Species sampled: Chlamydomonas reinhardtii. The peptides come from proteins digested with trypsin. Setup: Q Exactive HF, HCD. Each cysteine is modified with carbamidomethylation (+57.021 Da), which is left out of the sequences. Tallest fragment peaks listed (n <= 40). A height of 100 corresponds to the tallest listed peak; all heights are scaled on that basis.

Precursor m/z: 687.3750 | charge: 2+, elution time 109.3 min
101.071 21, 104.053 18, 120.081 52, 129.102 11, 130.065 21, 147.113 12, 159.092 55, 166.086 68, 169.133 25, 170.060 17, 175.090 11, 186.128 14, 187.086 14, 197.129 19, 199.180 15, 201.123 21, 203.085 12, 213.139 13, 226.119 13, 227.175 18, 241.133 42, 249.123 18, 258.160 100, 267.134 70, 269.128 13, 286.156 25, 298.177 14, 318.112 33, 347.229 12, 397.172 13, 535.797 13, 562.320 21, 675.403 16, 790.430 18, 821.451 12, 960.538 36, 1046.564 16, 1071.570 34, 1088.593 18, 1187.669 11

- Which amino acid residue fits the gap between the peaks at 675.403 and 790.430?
  Between the peaks lies a gap of 115.027, matching aspartate (D), for which the residue mass is 115.027.

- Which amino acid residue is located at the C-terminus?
  Lysine (K)

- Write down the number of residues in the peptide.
  Length: 12 residues.

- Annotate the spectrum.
  m/z 101.071: imm(Q)
m/z 129.102: y1-H2O+
m/z 147.113: y1+
m/z 159.092: imm(W)
m/z 258.160: a2+
m/z 286.156: b2+
m/z 347.229: y3+
m/z 535.797: y10-H2O++
m/z 562.320: y5+
m/z 675.403: y6+
m/z 790.430: y7+
m/z 960.538: y9+
m/z 1071.570: y10-NH3+
m/z 1088.593: y10+
m/z 1187.669: y11+

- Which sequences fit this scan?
  WVQGLDLSQSLK, 99%